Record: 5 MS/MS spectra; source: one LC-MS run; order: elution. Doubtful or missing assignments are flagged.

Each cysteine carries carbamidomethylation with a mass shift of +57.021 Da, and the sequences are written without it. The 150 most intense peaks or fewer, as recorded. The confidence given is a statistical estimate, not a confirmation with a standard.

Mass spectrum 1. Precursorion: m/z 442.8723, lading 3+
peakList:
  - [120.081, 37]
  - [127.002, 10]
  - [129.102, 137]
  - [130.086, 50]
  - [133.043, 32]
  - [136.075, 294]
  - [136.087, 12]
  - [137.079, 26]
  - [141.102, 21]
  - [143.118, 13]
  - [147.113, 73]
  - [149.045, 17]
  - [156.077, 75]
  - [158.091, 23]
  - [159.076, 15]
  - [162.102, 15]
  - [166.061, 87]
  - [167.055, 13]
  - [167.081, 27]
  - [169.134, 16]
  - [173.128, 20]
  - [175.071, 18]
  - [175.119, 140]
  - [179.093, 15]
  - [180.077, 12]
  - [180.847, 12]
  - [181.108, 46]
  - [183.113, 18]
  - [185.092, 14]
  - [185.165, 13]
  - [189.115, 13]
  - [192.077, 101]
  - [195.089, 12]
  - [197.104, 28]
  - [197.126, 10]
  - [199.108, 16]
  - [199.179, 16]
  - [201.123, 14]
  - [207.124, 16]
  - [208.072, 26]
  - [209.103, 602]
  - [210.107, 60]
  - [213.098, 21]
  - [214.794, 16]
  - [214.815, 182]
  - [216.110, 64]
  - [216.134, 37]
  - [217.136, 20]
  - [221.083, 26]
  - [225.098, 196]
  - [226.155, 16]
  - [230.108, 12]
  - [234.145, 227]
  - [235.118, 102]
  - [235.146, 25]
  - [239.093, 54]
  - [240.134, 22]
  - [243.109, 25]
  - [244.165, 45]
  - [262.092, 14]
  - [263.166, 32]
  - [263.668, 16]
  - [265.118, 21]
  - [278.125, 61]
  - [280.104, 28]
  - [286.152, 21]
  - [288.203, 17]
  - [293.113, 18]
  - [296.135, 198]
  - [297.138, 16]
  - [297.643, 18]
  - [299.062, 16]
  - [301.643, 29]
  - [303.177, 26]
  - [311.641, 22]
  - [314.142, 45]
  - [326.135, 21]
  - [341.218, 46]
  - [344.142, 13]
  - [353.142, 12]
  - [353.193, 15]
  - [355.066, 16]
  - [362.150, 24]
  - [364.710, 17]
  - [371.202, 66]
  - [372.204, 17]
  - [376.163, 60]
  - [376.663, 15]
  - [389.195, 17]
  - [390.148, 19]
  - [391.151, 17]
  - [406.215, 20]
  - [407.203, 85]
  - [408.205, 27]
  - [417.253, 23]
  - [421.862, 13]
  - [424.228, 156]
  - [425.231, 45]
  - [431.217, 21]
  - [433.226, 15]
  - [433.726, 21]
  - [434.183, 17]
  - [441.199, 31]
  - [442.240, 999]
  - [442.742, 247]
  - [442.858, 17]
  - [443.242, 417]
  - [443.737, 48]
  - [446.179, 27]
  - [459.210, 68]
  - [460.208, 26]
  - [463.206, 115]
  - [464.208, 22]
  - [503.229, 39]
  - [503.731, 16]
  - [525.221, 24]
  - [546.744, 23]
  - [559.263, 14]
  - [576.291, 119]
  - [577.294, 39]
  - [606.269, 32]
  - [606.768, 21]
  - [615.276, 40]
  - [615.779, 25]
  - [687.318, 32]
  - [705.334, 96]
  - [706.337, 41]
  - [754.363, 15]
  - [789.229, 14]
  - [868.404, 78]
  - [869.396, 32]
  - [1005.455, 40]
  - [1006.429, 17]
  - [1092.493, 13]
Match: PHSHYELCQR
Reliability: 99%
Fragment assignments: 133.043 is immonium C(cam); 136.075 is immonium Y; 137.079 is immonium Y isotope; 158.091 is y1-NH3; 175.119 is y1; 207.124 is a2; 230.108 is b4++; 235.118 is b2; 286.152 is y2-NH3; 303.177 is y2; 311.641 is b5++; 376.163 is b6++; 376.663 is b6++ isotope; 431.217 is a4; 441.199 is b4-H2O; 446.179 is y3-NH3; 459.210 is b4; 463.206 is y3; 464.208 is y3 isotope; 503.229 is y7++; 503.731 is y7++ isotope; 525.221 is internal HSHY; 546.744 is y8++; 559.263 is y4-NH3; 576.291 is y4; 577.294 is y4 isotope; 606.269 is y9-H2O++; 606.768 is y9-H2O++ isotope; 615.276 is y9++; 615.779 is y9++ isotope; 687.318 is y5-H2O; 705.334 is y5; 706.337 is y5 isotope; 868.404 is y6; 1005.455 is y7; 1006.429 is b8-H2O; 1092.493 is y8

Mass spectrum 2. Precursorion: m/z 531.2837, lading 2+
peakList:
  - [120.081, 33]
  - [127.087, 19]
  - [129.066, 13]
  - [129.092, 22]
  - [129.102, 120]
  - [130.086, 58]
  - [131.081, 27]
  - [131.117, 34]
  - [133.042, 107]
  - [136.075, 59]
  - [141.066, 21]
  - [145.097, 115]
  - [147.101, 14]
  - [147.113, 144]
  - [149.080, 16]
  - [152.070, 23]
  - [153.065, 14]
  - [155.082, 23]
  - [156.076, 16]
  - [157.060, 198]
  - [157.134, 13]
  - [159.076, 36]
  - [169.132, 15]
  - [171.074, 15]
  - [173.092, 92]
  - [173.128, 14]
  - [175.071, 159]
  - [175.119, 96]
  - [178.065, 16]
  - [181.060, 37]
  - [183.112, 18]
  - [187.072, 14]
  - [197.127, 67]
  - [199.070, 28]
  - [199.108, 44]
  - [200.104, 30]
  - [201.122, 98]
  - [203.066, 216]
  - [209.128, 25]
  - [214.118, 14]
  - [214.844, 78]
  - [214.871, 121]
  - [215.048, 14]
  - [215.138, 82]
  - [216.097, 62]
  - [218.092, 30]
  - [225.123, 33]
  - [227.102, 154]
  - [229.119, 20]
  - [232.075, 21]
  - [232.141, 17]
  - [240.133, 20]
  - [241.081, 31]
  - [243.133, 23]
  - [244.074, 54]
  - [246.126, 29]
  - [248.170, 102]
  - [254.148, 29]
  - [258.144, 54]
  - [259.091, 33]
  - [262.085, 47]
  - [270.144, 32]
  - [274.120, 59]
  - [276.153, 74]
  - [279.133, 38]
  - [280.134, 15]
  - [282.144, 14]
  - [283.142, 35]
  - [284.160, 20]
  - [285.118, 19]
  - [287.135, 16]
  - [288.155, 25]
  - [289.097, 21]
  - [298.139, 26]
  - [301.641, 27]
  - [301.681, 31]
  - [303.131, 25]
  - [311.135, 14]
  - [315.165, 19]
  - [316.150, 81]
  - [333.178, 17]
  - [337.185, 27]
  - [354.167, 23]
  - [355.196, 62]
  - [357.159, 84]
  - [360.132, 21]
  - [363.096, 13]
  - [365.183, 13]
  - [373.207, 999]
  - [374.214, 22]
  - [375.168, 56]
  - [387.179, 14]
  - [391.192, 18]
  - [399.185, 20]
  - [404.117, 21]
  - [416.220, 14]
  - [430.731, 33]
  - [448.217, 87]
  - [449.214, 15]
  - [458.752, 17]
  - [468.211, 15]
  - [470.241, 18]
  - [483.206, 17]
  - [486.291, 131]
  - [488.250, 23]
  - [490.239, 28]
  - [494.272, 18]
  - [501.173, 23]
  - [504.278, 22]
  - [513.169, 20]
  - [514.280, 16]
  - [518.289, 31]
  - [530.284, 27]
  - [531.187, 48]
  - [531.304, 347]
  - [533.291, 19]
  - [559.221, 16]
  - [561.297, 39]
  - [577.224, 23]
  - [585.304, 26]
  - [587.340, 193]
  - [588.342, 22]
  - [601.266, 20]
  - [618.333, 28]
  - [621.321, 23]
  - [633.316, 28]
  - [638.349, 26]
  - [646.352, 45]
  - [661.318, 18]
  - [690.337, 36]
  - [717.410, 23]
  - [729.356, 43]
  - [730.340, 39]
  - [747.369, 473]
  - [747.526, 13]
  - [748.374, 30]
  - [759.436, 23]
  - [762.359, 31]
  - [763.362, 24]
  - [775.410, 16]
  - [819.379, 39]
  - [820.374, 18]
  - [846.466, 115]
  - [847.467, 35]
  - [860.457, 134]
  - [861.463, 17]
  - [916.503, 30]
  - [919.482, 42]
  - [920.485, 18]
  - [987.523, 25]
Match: SQSLQLTER
Reliability: 60%
Next best: none of these (prob. 40%)
Fragment assignments: 175.119 is y1; 199.070 is b2-NH3; 216.097 is b2; 285.118 is b3-H2O; 287.135 is y2-NH3; 303.131 is b3; 315.165 is y5-NH3++; 399.185 is b4-NH3; 518.289 is y4; 646.352 is y5; 759.436 is y6; 846.466 is y7; 847.467 is y7 isotope

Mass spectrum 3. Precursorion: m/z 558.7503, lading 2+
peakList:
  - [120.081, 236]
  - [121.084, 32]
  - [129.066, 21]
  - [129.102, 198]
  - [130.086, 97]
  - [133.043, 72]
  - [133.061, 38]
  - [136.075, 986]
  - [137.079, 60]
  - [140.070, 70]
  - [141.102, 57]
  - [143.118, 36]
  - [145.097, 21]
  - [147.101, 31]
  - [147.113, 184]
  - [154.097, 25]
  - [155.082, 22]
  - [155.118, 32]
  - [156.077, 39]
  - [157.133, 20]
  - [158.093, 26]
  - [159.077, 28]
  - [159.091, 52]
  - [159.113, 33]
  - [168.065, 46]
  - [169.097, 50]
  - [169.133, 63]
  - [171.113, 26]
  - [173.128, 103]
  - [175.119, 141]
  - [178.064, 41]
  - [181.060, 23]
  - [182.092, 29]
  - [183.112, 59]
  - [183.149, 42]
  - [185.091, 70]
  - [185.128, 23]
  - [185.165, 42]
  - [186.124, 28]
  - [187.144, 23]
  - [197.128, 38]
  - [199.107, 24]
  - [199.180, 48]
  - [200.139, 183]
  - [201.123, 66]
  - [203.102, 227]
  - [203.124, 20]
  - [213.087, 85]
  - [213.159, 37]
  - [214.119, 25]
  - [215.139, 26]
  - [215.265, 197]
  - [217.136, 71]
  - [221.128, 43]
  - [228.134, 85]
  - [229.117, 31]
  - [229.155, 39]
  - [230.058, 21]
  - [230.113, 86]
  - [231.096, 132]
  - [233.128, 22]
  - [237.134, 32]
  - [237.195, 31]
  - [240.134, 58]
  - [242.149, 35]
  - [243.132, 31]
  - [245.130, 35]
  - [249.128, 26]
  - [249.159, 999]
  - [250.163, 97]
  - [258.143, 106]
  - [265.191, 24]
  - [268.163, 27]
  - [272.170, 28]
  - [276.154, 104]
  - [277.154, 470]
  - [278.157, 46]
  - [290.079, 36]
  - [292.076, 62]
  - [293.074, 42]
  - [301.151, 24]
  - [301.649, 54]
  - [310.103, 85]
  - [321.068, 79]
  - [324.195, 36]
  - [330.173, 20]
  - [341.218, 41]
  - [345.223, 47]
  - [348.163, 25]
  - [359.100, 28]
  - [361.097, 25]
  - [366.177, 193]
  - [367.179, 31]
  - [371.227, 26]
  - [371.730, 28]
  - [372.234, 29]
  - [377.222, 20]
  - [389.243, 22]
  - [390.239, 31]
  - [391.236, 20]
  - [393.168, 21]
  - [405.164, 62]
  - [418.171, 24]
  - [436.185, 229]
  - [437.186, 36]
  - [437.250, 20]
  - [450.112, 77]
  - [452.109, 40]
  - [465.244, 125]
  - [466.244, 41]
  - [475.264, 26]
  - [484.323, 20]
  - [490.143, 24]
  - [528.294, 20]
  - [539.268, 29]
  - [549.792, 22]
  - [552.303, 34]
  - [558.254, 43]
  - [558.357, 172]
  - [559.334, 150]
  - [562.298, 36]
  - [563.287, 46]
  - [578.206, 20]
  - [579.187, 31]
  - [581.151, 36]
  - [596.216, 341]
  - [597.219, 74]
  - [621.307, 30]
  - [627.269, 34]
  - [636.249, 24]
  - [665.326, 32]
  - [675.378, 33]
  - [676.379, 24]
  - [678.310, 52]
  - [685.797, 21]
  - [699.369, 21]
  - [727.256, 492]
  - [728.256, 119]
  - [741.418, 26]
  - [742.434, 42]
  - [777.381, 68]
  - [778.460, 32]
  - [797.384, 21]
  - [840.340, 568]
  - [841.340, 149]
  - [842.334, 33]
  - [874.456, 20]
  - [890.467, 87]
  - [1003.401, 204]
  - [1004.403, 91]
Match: IYIMCCEK
Reliability: 99%
Fragment assignments: 129.102 is y1-H2O; 130.086 is y1-NH3; 133.043 is immonium C(cam); 136.075 is immonium Y; 137.079 is immonium Y isotope; 147.113 is y1; 217.136 is internal IM-CO; 245.130 is internal IM; 249.159 is a2; 250.163 is a2 isotope; 258.143 is y2-H2O; 276.154 is y2; 277.154 is b2; 278.157 is b2 isotope; 290.079 is internal CE; 292.076 is internal MC; 293.074 is internal CC-CO; 321.068 is internal CC; 390.239 is b3; 405.164 is internal IMC; 418.171 is y3-H2O; 436.185 is y3; 437.186 is y3 isotope; 450.112 is internal CCE; 452.109 is internal MCC; 578.206 is y4-H2O; 579.187 is y4-NH3; 581.151 is internal MCCE; 596.216 is y4; 597.219 is y4 isotope; 727.256 is y5; 728.256 is y5 isotope; 840.340 is y6; 841.340 is y6 isotope; 1003.401 is y7; 1004.403 is y7 isotope

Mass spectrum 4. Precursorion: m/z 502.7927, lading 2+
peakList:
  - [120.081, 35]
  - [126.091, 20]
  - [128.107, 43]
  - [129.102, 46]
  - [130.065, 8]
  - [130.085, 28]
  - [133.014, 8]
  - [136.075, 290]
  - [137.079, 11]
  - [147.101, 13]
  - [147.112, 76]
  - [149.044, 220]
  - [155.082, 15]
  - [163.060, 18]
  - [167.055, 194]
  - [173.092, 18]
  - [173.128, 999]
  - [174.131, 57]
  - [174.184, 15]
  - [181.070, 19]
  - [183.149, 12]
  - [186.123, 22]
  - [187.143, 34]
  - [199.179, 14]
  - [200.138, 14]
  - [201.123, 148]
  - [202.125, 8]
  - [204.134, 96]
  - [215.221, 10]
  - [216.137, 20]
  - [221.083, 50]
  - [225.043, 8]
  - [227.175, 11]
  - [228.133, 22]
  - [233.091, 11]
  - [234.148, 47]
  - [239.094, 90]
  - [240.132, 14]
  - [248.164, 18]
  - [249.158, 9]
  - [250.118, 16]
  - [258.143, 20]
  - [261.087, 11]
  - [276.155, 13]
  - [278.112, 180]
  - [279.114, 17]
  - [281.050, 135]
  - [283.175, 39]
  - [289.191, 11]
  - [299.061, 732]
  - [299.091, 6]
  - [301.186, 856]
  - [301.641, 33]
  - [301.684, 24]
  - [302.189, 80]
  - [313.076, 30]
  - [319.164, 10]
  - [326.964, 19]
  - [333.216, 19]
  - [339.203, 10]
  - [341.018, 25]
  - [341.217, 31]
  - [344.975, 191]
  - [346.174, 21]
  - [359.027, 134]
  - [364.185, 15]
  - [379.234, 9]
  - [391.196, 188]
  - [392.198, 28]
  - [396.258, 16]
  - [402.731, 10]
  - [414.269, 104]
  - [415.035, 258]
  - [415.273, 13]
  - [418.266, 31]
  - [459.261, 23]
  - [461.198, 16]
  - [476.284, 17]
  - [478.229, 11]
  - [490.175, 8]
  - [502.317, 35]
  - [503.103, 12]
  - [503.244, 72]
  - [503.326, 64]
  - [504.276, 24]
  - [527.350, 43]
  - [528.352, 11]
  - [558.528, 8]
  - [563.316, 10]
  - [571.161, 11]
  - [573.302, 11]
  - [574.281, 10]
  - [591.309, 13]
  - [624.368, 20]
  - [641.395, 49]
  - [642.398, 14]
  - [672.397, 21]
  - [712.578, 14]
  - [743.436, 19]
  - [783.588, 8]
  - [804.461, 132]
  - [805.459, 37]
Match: SIYNLLPGK
Reliability: 99%
Fragment assignments: 129.102 is y1-H2O; 130.085 is y1-NH3; 136.075 is immonium Y; 137.079 is immonium Y isotope; 147.112 is y1; 155.082 is internal PG; 173.128 is a2; 174.131 is a2 isotope; 186.123 is y2-H2O; 199.179 is internal LL-CO; 200.138 is internal NL-CO; 201.123 is b2; 202.125 is b2 isotope; 204.134 is y2; 227.175 is internal LL; 228.133 is internal NL; 250.118 is internal YN-CO; 278.112 is internal YN; 279.114 is internal YN isotope; 283.175 is y3-H2O; 301.186 is y3; 302.189 is y3 isotope; 341.217 is internal NLL; 346.174 is b3-H2O; 364.185 is b3; 391.196 is internal IYN; 392.198 is internal IYN isotope; 396.258 is y4-H2O; 402.731 is y7++; 414.269 is y4; 415.273 is y4 isotope; 461.198 is b4-NH3; 478.229 is b4; 504.276 is internal IYNL; 527.350 is y5; 528.352 is y5 isotope; 563.316 is a5; 573.302 is b5-H2O; 574.281 is b5-NH3; 591.309 is b5; 624.368 is y6-NH3; 641.395 is y6; 642.398 is y6 isotope; 804.461 is y7; 805.459 is y7 isotope

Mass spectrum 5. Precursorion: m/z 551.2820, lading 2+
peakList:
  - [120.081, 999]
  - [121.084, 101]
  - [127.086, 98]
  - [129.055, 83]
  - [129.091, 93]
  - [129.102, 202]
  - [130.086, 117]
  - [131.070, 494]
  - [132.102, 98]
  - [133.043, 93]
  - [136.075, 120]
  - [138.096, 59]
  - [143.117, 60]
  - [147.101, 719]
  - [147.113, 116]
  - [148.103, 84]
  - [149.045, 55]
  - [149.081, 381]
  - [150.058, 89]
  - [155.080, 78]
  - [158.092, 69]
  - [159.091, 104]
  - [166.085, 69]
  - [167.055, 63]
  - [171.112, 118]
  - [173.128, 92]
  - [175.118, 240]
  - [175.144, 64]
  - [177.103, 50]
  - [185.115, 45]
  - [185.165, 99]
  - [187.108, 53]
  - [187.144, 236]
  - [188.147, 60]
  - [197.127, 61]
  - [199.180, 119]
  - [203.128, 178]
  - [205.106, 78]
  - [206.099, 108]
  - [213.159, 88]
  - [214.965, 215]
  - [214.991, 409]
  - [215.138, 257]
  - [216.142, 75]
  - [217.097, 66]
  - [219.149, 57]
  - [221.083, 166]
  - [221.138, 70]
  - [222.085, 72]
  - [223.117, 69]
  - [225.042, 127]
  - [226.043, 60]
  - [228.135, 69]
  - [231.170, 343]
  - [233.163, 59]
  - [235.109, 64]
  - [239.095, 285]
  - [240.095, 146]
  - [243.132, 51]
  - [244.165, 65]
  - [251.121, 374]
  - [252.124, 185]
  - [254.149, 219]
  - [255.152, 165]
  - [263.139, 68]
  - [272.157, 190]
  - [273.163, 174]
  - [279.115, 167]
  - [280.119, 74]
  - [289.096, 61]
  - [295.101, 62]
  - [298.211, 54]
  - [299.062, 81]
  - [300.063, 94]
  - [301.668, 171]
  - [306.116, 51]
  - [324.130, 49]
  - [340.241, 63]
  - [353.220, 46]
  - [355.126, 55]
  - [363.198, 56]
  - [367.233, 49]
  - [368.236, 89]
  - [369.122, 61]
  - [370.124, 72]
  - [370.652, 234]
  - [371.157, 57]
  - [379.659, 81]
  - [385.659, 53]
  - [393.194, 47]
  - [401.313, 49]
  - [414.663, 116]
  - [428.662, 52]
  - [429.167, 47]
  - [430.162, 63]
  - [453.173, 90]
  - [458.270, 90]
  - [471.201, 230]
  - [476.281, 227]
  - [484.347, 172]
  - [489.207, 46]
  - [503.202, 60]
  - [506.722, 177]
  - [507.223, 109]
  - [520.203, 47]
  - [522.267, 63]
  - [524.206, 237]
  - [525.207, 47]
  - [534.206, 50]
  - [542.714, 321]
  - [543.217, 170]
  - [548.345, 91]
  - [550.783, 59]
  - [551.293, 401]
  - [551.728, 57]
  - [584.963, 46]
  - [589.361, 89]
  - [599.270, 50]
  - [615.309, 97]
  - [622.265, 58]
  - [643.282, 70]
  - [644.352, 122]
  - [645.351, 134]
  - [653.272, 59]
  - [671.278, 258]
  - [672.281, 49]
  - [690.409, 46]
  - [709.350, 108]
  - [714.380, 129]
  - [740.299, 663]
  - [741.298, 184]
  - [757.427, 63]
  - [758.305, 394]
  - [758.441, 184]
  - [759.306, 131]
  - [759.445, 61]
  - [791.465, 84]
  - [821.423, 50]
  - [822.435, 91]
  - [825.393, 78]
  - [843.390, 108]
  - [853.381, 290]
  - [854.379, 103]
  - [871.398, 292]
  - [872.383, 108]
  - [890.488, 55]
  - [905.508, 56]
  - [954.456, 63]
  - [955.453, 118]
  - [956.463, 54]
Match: HGEEAFSIVL
Reliability: 99%
Fragment assignments: 120.081 is immonium F; 121.084 is immonium F isotope; 132.102 is y1; 213.159 is y2-H2O; 231.170 is y2; 306.116 is b3-H2O; 324.130 is b3; 370.652 is b7-H2O++; 371.157 is b7-H2O++ isotope; 379.659 is b7++; 453.173 is b4; 524.206 is b5; 525.207 is b5 isotope; 643.282 is a6; 653.272 is b6-H2O; 671.278 is b6; 672.281 is b6 isotope; 740.299 is b7-H2O; 741.298 is b7-H2O isotope; 758.305 is b7; 759.306 is b7 isotope; 853.381 is b8-H2O; 854.379 is b8-H2O isotope; 871.398 is b8

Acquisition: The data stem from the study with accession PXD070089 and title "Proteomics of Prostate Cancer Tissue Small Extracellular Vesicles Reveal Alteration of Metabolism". The sample was taken from Mus musculus. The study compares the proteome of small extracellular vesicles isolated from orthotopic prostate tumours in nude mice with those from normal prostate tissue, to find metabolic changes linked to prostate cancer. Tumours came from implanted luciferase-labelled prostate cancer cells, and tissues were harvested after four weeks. Experimental condition: material: prostate tissue small extracellular vesicles; extract: ultracentrifugation with iodixanol density cushion. Digestion was done with trypsin. Mass spectrometer Q Exactive HF, fragmentation HCD.